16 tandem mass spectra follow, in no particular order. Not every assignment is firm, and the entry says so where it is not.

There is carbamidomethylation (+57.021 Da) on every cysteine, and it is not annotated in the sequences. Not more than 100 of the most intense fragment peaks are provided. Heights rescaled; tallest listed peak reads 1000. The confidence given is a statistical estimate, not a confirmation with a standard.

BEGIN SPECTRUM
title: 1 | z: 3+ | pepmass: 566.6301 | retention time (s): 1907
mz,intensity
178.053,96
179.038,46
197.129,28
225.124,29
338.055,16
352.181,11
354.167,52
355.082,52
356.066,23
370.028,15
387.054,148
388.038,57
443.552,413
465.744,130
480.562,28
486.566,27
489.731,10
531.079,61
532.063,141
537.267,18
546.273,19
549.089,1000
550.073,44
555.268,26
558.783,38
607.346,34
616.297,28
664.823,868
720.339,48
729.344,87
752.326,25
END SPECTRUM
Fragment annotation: 607.346 y5, 489.731 b9++, 546.273 b10++, 537.267 b10-H2O++
Proposed sequence: GHEPVLDETISPYLK [60%]

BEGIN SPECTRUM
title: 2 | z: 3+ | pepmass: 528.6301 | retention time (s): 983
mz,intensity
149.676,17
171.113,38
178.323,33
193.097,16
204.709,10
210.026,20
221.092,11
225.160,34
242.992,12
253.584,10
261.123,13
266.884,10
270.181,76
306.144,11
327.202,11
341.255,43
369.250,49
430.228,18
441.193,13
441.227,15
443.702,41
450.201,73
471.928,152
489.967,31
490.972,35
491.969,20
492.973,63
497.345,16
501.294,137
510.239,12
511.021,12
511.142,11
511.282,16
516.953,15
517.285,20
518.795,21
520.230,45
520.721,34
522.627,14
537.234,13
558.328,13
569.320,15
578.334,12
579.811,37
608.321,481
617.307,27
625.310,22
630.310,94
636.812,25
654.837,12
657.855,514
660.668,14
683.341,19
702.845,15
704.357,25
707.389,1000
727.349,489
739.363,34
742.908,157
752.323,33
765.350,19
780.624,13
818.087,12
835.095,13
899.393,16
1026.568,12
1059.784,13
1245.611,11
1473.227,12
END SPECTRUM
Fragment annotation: 558.328 y5, 579.811 y11++, 608.321 y12++, 657.855 y13++, 707.389 y14++, 471.928 y14+++, 742.908 y15++, 171.113 b2, 270.181 b3, 369.250 b4, 1026.568 b11, 341.255 a4, 522.627 p-H2O+++, 327.202 internal-AVVG
Proposed sequence: VAVVGQSGNLTPADKK [90%]
Modified residues: none
Precursor error: +0.4 ppm
Species: Staphylococcus aureus
Order not fixed by the main ion series: Q6-T11, P12-K16

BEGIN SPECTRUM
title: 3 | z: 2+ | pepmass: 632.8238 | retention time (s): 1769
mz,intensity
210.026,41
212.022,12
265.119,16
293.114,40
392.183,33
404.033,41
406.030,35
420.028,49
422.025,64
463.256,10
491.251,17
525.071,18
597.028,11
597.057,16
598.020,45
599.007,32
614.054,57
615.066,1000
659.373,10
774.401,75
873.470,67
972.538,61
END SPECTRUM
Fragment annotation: 774.401 y7, 873.470 y8, 972.538 y9, 293.114 b2, 392.183 b3, 491.251 b4, 265.119 a2, 463.256 a4
Proposed sequence: YEVVNGDIDLK [90%]
Modified residues: none
Precursor error: -1.3 ppm
Species: Staphylococcus aureus
Order not fixed by the main ion series: Y1-E2, N5-K11

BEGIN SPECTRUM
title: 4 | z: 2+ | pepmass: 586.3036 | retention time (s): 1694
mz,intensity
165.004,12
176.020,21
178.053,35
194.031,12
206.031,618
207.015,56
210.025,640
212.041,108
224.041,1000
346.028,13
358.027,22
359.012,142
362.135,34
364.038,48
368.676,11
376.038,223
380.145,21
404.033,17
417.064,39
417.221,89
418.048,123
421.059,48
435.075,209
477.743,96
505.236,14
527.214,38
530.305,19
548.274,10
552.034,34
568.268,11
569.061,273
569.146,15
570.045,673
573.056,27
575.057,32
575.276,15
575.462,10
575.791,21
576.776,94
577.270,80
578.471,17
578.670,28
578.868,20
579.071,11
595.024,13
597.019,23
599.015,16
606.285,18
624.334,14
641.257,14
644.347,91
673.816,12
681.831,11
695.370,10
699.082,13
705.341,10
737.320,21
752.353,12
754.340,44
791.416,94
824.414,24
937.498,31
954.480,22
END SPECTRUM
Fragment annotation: 624.334 y6, 695.370 y7, 824.414 y8, 937.498 y9, 548.274 b5
Proposed sequence: AYLEATAFGTK [90%]
Modified residues: none
Precursor error: +0.5 ppm
Species: Staphylococcus aureus
Order not fixed by the main ion series: A1-Y2, T6-K11

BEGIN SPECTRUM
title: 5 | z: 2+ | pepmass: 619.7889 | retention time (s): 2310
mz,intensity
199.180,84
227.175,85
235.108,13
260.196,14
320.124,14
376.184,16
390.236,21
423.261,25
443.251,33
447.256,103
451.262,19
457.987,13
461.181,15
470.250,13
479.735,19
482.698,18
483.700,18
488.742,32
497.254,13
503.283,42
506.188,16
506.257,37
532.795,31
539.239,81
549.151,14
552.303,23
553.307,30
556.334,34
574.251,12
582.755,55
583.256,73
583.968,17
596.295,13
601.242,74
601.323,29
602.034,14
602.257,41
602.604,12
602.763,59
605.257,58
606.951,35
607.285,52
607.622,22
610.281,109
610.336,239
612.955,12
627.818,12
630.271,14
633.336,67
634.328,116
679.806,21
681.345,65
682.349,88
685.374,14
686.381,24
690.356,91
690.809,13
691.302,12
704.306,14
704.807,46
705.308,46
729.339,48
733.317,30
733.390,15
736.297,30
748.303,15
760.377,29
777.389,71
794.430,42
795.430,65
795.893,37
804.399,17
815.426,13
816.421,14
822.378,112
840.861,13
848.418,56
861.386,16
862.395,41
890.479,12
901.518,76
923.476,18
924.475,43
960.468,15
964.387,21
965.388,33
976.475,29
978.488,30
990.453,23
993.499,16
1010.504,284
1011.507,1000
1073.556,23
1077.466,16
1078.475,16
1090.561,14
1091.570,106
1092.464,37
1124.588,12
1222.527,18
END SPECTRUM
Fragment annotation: 260.196 y2, 503.283 y4, 634.328 y5, 733.390 y6, 848.418 y7, 976.475 y8, 488.742 y8++, 506.188 b4, 605.257 b5, 736.297 b6, 1092.464 b9, 479.735 y8-H2O++, 235.108 a2
Proposed sequence: DFQDVMDQIK [90%]
Modified residues: none
Precursor error: -1.3 ppm
Species: Staphylococcus aureus
Order not fixed by the main ion series: D1-F2, D7-Q8

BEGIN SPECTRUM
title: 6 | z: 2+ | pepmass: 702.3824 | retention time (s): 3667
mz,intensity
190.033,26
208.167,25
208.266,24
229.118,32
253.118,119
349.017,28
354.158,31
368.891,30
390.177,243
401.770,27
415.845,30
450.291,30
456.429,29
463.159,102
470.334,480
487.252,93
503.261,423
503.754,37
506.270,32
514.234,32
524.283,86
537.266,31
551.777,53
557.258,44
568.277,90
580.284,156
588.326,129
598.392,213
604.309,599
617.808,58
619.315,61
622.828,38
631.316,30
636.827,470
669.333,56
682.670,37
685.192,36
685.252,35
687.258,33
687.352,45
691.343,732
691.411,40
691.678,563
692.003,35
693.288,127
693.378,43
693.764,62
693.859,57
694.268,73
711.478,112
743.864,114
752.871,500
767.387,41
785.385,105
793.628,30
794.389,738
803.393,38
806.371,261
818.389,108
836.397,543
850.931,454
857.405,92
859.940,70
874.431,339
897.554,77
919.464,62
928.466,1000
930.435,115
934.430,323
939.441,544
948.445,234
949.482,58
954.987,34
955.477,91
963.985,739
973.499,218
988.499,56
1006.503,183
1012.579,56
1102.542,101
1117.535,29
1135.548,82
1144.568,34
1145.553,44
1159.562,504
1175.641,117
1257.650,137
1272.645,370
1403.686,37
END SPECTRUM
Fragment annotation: 470.334 y4, 598.392 y5, 711.478 y6, 897.554 y7, 1012.579 y8, 1175.641 y9, 588.326 y9++, 229.118 b2, 693.288 b5, 806.371 b6, 934.430 b7, 1144.568 b9, 1257.650 b10, 693.378 p-H2O++
Proposed sequence: DIYDWLQPLLK [90%]
Modified residues: none
Precursor error: +0.4 ppm
Order not fixed by the main ion series: D1-I2, P8-L9

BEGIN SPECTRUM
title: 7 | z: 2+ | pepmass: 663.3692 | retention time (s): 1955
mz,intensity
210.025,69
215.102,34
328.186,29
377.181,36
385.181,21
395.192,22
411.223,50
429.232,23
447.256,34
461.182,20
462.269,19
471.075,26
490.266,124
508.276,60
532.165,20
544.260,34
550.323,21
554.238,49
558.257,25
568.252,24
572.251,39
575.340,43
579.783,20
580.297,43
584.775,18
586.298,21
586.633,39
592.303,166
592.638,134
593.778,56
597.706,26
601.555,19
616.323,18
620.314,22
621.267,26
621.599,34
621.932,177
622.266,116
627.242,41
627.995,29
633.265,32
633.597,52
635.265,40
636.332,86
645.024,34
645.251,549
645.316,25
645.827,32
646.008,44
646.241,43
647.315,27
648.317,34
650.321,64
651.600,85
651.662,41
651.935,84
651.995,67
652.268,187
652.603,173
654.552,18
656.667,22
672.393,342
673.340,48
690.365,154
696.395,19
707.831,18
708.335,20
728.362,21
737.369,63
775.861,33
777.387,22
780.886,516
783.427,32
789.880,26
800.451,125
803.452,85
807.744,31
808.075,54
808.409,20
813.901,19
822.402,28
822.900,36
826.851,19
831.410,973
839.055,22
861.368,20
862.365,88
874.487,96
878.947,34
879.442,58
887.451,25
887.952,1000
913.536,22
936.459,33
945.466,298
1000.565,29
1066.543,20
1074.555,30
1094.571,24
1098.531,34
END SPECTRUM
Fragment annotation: 575.340 y5, 672.393 y6, 800.451 y7, 913.536 y8, 1000.565 y9, 550.323 y10++, 1066.543 b10, 328.186 y6-NH3++, 783.427 y7-NH3, 395.192 b4-H2O, 508.276 b5-H2O, 636.332 b6-H2O
Proposed sequence: EPVSLQPSLDIK [90%]
Modified residues: none
Precursor error: +0.0 ppm
Species: Staphylococcus aureus
Order not fixed by the main ion series: E1-P2, S8-D10, I11-K12

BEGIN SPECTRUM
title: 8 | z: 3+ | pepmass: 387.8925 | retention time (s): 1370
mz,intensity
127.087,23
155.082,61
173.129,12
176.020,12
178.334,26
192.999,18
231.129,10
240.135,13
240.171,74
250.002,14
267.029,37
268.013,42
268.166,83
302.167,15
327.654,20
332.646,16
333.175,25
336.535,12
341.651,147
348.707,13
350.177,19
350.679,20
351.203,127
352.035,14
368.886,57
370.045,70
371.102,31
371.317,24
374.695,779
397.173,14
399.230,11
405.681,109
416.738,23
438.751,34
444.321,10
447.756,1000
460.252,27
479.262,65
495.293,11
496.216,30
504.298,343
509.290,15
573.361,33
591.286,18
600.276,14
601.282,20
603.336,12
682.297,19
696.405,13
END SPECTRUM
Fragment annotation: 444.321 y4, 696.405 y6, 348.707 y6++, 399.230 y7++, 447.756 y8++, 504.298 y9++, 336.535 y9+++, 368.886 y10+++, 155.082 b2, 268.166 b3, 302.167 b6++, 438.751 y8-H2O++, 495.293 y9-H2O++, 350.679 b7-H2O++, 127.087 a2, 240.171 a3
Proposed sequence: GPIPTHDLALK [99%]
Modified residues: none
Precursor error: +0.3 ppm
Species: Staphylococcus aureus
Order not fixed by the main ion series: L8-K11

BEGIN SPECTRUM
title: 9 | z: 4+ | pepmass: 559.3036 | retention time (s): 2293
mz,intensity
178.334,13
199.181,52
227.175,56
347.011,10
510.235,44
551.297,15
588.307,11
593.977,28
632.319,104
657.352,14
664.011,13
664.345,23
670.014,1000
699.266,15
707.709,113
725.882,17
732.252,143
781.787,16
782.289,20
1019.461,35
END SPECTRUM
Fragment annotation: 657.352 y12++, 725.882 y13++, 593.977 y16+++, 632.319 y17+++, 670.014 y18+++, 707.709 y19+++, 227.175 b2, 199.181 a2
Proposed sequence: ILLDESIHGVFTGLDAQHLR [90%]
Modified residues: none
Precursor error: -0.1 ppm
Order not fixed by the main ion series: E5-I7, G9-R20

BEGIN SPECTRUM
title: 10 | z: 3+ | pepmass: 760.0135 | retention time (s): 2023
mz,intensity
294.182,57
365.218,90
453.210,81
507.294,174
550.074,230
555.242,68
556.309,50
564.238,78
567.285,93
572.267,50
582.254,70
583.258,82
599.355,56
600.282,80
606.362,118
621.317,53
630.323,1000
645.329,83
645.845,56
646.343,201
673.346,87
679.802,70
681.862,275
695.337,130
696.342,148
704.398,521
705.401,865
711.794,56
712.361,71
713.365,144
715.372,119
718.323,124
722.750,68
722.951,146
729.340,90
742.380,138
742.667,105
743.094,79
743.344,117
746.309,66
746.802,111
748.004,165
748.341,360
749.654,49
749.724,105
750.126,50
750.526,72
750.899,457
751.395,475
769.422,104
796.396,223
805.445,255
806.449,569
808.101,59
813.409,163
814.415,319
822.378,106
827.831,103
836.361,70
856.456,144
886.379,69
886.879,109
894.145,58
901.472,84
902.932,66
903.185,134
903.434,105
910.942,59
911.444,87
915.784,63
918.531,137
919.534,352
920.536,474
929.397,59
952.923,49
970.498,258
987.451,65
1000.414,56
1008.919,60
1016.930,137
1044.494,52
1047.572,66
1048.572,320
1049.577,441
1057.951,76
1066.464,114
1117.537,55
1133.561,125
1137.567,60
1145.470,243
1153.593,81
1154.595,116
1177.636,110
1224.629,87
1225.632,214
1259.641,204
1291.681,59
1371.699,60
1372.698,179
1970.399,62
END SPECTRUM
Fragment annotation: 507.294 y4, 606.362 y5, 769.422 y6, 856.456 y7, 970.498 y8, 1133.561 y9, 567.285 y9++, 572.267 b5, 929.397 b8, 1145.470 b10, 952.923 y16-H2O++, 453.210 b4-H2O, 555.242 b5-NH3
Proposed sequence: QNIDTNQDSEYNSYVNFVK [90%]
Modified residues: none
Precursor error: +0.0 ppm
Order not fixed by the main ion series: Q1-T5, N6-D8, S9-E10, N16-K19

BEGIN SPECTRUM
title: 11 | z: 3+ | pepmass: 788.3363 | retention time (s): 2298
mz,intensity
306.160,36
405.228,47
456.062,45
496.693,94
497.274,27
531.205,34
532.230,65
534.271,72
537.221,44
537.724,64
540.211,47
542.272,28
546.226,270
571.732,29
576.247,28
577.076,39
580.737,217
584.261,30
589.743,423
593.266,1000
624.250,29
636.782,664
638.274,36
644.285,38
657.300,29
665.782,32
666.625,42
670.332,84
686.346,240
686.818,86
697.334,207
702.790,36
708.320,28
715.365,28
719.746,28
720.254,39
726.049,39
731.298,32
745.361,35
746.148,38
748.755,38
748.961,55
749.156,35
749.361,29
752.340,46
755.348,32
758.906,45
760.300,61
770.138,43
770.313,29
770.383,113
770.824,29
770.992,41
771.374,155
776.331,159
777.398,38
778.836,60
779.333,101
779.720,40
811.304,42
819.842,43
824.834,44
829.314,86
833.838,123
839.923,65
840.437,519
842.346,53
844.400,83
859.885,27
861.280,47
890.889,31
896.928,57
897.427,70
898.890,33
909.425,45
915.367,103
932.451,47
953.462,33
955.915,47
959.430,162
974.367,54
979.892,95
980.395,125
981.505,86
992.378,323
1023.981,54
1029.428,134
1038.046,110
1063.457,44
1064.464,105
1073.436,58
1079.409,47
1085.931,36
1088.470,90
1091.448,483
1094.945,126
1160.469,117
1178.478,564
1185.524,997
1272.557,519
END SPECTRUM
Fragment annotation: 306.160 y2, 405.228 y3, 534.271 y4, 697.334 y5, 844.400 y6, 959.430 y7, 1088.470 y8, 1185.524 y9, 593.266 y9++, 1272.557 y10, 636.782 y10++, 955.915 y16++, 829.314 b8, 992.378 b9, 496.693 b9++, 1091.448 b10, 546.226 b10++, 1178.478 b11, 589.743 b11++, 638.274 b12++, 702.790 b13++, 760.300 b14++, 833.838 b15++, 915.367 b16++, 979.892 b17++, 1029.428 b18++, 1094.945 b19++, 584.261 y9-H2O++, 811.304 b8-H2O, 974.367 b9-H2O, 1073.436 b10-H2O, 537.221 b10-H2O++, 1160.469 b11-H2O, 580.737 b11-H2O++, 824.834 b15-H2O++, 1085.931 b19-H2O++, 1063.457 a10, 980.395 b17++ isotope
Proposed sequence: EGEHMSSAYVSPEDFYEVMR [99%]
Modified residues: none
Precursor error: -0.5 ppm
Species: Staphylococcus aureus
Order not fixed by the main ion series: E1-H4, M5-A8

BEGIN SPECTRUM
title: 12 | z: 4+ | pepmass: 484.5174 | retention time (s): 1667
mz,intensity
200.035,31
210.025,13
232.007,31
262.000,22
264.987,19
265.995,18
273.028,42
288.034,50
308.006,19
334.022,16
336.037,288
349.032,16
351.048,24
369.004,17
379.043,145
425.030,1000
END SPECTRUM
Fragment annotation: nothing assigned
Proposed sequence: LIIHEPTRDEAIMAGIR [60%]

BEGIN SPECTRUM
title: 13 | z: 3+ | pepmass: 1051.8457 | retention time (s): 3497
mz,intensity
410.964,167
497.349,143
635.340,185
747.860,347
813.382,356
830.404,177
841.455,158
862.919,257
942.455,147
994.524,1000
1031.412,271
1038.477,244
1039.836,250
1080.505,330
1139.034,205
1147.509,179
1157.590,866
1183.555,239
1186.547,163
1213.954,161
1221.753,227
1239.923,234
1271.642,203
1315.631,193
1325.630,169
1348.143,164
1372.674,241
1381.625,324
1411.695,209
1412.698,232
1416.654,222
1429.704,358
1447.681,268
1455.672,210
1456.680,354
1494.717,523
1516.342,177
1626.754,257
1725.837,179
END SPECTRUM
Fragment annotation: 635.340 y5, 994.524 y8, 1157.590 y9, 1271.642 y10, 1372.674 y11, 1429.704 y12, 830.404 y14++, 1381.625 b12, 1494.717 b13, 1411.695 y12-H2O, 1412.698 y12-H2O isotope
Proposed sequence: TSYQTMQEADLLIMVGTNYPYVDYLPK [90%]
Modified residues: none
Precursor error: +2.1 ppm
Order not fixed by the main ion series: T1-L12, M14-V15, P20-V22, D23-K27

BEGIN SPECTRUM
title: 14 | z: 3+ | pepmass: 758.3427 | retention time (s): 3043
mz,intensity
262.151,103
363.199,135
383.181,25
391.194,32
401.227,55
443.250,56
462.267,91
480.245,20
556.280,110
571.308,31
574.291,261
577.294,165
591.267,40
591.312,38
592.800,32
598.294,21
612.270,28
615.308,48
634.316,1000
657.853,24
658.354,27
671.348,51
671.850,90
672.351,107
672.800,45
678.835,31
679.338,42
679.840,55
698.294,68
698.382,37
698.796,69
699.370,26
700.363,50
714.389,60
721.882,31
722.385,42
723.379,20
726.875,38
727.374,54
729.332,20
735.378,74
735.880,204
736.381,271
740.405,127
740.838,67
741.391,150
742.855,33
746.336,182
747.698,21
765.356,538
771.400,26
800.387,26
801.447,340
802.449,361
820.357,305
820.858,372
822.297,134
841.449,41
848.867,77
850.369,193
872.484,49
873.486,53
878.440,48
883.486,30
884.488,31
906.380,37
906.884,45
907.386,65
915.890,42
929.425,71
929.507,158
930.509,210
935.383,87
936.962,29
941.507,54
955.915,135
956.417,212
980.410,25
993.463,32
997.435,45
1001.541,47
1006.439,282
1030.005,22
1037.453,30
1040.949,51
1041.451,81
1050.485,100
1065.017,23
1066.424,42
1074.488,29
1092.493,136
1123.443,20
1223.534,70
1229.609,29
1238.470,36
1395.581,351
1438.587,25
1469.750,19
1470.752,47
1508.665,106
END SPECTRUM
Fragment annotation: 262.151 y2, 363.199 y3, 462.267 y4, 577.294 y5, 634.316 y6, 765.356 y7, 383.181 y7++, 878.440 y8, 993.463 y9, 1050.485 y10, 591.267 y11++, 672.800 y12++, 850.369 y15++, 915.890 y16++, 980.410 y17++, 443.250 b4, 574.291 b5, 671.348 b6, 800.387 b7, 929.425 b8, 1092.493 b9, 1223.534 b10, 1395.581 b12, 1508.665 b13, 906.884 y16-H2O++, 556.280 b5-H2O, 1074.488 b9-H2O, 907.386 y16-H2O++ isotope
Proposed sequence: VTIEMPEEYMGDIMGDVTSR [99%]
Modified residues: none
Precursor error: +0.1 ppm
Order not fixed by the main ion series: V1-I3, S19-R20

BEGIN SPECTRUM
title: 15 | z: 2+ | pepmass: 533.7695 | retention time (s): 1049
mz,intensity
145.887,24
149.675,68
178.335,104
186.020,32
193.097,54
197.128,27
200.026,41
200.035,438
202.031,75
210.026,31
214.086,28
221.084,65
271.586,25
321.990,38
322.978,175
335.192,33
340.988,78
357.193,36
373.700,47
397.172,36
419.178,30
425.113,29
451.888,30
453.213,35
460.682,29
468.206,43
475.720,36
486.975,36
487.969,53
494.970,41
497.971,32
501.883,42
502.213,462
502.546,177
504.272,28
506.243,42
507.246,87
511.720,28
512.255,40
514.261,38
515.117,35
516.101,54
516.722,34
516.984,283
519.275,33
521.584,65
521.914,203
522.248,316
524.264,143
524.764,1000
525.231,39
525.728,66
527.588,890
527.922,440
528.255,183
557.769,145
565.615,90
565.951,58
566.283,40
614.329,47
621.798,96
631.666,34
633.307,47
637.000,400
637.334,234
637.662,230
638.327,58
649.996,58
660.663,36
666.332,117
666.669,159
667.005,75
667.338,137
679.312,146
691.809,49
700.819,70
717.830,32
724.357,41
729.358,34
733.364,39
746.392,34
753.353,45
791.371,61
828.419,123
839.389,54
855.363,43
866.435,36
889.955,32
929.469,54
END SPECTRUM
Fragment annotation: 614.329 y4, 828.419 y6, 929.469 y7, 453.213 b4, 729.358 b6, 524.764 p-H2O++
Proposed sequence: HTVDYLYR [90%]
Modified residues: none
Precursor error: +0.1 ppm
Species: Staphylococcus aureus
Order not fixed by the main ion series: V3-D4, Y5-L6, Y7-R8

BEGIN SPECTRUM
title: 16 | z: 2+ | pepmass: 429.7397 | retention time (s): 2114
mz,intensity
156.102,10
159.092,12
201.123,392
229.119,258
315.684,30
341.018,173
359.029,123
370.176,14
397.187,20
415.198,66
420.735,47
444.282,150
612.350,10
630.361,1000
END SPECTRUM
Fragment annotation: 444.282 y4, 630.361 y5, 315.684 y5++, 229.119 b2, 415.198 b3, 612.350 y5-H2O, 397.187 b3-H2O, 201.123 a2, 420.735 p-H2O++, 159.092 imm W
Proposed sequence: DIWPSIK [85%]
Modified residues: none
Precursor error: +0.2 ppm
Species: Staphylococcus aureus
Order not fixed by the main ion series: D1-I2, P4-K7

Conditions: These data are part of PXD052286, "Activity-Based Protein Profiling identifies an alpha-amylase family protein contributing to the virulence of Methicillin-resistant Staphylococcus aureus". Species of origin: Staphylococcus aureus. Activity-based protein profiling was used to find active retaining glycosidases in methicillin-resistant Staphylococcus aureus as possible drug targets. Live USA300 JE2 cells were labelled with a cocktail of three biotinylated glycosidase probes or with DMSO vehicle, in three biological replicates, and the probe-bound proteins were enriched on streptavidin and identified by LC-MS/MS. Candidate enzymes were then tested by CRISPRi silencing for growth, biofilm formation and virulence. Sample details: strain: USA300 JE2; material: cells; medium: tryptic soy agar with 100 mM MgCl2; time: 24 h growth; extract: streptavidin enrichment of probe-labelled proteins. Protease: trypsin. These are CID spectra acquired on LTQ Orbitrap.